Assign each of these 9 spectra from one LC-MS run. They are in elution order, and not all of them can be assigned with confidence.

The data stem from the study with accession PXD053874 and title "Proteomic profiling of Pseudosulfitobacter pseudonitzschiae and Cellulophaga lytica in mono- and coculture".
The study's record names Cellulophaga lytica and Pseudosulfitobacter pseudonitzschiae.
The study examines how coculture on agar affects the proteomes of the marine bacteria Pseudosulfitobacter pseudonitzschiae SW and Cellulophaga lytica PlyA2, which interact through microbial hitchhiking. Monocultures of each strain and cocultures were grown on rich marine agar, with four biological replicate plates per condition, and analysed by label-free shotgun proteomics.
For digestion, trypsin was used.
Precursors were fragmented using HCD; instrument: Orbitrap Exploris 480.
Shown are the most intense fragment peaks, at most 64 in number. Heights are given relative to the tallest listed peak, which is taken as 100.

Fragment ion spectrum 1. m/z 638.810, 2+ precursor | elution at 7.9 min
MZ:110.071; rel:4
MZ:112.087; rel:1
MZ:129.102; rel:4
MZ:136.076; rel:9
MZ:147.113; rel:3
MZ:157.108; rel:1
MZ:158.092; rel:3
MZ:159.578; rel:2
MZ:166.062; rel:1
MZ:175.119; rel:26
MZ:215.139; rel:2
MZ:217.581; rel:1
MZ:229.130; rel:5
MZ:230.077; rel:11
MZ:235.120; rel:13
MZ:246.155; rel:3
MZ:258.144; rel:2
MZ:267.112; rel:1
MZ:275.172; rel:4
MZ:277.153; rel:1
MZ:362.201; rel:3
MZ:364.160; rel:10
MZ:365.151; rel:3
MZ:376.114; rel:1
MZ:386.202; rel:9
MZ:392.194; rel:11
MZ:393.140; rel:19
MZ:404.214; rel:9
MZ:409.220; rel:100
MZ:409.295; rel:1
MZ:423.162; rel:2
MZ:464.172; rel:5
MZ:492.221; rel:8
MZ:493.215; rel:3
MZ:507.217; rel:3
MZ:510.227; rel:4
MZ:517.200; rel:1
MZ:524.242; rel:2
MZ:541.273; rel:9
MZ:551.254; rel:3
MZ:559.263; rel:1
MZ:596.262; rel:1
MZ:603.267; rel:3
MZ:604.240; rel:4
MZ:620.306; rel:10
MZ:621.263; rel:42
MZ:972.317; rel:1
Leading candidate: no confident match

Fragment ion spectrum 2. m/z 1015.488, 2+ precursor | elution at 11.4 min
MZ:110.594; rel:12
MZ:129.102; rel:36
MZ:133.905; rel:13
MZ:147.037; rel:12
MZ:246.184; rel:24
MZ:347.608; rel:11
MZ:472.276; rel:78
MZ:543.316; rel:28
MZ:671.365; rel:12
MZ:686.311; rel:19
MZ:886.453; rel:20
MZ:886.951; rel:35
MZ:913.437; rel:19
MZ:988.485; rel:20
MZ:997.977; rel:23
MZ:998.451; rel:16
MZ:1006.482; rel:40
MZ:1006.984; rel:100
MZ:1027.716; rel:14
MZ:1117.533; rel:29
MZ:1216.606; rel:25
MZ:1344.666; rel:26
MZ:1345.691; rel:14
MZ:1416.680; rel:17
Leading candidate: not identified

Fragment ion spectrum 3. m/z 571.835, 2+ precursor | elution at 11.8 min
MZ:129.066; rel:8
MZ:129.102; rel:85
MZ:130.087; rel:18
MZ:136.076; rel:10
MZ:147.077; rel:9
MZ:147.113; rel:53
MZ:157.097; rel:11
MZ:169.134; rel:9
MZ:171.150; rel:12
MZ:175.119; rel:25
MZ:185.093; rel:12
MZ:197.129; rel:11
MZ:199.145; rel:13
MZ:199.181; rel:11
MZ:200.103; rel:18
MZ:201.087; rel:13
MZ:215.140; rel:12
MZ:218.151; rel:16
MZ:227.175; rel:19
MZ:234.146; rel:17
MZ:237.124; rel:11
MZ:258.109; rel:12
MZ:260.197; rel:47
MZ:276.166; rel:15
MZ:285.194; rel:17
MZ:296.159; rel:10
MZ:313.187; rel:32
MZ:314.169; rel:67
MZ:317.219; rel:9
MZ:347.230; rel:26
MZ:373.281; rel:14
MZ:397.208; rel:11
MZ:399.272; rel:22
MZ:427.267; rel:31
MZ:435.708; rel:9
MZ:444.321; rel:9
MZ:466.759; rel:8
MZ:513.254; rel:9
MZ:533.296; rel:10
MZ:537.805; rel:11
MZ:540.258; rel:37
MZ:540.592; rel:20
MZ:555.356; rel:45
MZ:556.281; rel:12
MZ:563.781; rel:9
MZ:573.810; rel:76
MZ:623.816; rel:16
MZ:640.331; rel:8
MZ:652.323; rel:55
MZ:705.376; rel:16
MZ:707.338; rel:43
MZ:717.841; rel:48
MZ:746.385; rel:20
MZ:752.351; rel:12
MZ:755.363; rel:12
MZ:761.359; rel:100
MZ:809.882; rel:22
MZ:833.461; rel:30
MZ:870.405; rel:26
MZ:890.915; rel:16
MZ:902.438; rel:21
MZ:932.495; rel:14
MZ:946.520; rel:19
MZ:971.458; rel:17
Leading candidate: not identified

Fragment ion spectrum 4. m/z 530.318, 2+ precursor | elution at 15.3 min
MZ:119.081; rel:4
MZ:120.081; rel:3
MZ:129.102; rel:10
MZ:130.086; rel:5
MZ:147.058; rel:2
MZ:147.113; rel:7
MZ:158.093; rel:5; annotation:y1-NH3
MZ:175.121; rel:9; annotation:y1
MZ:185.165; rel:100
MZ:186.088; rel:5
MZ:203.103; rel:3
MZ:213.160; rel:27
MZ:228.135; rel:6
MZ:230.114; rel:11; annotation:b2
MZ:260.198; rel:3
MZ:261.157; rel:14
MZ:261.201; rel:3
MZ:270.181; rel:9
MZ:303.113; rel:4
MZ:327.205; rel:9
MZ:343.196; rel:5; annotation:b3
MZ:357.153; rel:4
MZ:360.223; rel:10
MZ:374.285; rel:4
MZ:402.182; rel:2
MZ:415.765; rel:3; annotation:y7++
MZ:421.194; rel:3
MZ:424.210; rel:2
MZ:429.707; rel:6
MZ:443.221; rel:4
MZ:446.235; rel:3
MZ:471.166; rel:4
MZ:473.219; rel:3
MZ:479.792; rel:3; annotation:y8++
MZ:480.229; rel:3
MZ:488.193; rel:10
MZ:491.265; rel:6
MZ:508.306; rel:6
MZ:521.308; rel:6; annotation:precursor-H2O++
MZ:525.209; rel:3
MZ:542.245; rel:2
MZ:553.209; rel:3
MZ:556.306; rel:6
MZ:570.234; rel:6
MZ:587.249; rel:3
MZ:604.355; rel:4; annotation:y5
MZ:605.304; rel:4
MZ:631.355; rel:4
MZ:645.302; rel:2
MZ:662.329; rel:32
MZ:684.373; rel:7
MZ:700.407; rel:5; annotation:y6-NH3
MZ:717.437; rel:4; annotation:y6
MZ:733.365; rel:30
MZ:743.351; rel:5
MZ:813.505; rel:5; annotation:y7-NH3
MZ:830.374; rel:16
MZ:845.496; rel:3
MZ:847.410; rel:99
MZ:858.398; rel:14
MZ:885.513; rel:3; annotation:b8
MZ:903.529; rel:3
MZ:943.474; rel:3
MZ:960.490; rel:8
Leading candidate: TQLLSSVRR [0.80]
Probably co-isolated: VINAGNMVNK [z=2] - y1 147.113, b2 213.160, y2 261.157, b3 327.205, y3 360.223, y4 491.265, y5 605.304, y6 662.329, y7 733.365, y8 847.410, y9 960.490

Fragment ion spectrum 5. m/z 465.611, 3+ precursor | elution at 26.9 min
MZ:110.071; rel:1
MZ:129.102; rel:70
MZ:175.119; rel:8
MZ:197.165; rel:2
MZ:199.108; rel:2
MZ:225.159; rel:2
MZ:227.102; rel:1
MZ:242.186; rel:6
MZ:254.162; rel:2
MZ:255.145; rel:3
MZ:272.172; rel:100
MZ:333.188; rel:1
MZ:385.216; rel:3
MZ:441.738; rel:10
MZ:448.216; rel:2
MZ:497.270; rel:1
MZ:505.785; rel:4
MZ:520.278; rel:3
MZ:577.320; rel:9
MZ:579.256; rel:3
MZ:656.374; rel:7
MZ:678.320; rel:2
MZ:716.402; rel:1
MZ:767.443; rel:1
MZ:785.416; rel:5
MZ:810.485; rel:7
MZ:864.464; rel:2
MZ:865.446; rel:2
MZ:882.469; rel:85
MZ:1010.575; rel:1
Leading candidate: not identified

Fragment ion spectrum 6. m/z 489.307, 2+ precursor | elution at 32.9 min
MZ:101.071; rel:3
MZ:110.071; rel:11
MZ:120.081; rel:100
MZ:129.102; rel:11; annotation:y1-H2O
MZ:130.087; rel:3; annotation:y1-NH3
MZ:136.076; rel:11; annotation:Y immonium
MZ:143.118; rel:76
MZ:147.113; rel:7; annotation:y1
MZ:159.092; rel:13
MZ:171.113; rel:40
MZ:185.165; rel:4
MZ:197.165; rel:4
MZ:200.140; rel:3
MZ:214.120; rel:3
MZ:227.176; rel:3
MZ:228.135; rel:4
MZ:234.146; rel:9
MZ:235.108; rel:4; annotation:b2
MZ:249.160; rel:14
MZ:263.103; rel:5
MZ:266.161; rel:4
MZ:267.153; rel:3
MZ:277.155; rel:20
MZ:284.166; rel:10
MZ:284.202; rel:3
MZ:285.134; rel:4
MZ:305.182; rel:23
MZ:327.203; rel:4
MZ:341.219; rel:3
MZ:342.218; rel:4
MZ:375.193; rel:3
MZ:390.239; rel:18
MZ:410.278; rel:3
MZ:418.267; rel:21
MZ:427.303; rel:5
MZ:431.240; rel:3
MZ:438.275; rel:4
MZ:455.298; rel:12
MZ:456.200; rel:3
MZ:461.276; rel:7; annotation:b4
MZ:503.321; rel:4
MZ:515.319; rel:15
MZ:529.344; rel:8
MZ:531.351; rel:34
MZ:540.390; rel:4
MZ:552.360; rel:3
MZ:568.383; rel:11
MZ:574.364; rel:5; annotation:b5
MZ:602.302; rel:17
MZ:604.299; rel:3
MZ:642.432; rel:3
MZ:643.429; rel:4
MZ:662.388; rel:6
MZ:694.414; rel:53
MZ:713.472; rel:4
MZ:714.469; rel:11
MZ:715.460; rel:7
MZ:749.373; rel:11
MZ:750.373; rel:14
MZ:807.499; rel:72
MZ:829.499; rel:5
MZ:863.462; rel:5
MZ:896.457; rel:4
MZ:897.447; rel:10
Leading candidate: YALLIEKK [0.35]
Probably co-isolated: KVNLLFFGNFHK [z=3] - y3 431.240, b4 455.298, b5 568.383, y5 602.302, y6 749.373

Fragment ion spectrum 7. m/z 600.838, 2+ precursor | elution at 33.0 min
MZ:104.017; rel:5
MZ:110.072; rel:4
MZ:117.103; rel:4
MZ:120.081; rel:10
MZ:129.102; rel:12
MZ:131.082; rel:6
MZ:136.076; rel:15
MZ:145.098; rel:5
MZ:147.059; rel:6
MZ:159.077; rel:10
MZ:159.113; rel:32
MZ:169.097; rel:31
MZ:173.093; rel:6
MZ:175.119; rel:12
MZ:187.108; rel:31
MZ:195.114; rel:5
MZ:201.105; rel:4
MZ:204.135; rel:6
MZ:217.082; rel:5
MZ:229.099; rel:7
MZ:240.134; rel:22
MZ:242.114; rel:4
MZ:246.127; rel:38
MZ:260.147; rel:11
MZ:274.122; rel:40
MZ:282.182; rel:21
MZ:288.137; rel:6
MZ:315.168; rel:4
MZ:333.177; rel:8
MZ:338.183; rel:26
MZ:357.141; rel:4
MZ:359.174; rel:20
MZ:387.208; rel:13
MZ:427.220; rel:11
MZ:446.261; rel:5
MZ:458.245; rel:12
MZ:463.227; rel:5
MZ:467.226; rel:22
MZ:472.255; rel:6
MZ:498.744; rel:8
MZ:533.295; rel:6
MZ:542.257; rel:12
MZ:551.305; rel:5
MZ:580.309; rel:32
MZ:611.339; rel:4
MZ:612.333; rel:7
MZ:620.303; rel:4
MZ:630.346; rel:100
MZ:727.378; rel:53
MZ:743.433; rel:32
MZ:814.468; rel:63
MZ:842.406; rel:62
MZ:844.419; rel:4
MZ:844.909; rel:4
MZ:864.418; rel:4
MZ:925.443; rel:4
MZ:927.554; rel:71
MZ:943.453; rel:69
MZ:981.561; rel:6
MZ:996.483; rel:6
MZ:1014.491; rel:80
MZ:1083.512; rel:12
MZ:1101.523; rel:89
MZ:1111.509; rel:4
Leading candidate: no peptide assigned

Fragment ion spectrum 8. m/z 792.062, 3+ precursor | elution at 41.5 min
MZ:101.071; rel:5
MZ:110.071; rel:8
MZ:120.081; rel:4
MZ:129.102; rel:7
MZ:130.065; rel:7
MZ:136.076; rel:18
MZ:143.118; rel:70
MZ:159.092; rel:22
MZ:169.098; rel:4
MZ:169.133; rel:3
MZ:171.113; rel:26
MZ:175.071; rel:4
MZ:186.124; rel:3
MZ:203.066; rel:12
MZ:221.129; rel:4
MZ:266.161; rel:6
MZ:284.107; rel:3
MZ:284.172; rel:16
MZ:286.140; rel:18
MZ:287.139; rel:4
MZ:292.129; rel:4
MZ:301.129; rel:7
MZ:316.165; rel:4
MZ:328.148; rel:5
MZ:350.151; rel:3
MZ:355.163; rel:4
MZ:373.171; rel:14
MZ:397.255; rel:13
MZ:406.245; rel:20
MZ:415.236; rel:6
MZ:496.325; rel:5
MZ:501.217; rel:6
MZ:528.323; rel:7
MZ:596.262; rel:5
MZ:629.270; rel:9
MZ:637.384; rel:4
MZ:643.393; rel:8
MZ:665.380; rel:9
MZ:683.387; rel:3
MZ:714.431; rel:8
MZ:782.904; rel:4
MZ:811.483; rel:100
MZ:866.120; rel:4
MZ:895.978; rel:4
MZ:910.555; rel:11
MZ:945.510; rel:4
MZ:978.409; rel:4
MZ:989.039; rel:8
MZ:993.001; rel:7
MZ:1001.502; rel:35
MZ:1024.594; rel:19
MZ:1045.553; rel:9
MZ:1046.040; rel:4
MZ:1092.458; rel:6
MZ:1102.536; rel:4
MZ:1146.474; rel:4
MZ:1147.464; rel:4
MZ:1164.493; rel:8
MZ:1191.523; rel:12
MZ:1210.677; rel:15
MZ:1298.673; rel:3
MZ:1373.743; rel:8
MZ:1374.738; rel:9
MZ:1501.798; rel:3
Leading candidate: no confident match

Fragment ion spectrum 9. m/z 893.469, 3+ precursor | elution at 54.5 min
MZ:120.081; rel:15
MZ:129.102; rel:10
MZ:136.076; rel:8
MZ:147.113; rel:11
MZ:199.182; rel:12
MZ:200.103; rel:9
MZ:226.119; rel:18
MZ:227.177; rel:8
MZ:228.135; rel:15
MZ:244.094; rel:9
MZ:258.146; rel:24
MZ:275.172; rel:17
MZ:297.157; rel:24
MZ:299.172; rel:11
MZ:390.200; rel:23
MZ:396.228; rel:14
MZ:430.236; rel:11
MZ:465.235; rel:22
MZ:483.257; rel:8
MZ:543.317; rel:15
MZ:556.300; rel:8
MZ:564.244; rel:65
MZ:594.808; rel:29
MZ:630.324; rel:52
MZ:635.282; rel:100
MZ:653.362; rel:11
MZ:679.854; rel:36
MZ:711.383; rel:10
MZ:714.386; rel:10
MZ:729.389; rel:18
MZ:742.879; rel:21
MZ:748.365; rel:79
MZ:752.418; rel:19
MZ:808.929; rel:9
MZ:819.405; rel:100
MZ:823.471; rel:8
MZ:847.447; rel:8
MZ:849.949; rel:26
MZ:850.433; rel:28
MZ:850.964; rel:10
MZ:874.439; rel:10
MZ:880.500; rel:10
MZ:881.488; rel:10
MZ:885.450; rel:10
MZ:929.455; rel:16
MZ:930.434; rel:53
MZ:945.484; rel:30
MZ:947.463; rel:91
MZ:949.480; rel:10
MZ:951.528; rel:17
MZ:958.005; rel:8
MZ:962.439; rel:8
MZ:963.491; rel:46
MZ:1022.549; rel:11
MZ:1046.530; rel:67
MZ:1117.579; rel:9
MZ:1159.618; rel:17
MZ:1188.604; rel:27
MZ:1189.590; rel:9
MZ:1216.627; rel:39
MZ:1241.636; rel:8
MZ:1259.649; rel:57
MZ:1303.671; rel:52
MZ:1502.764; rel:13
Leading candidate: unidentified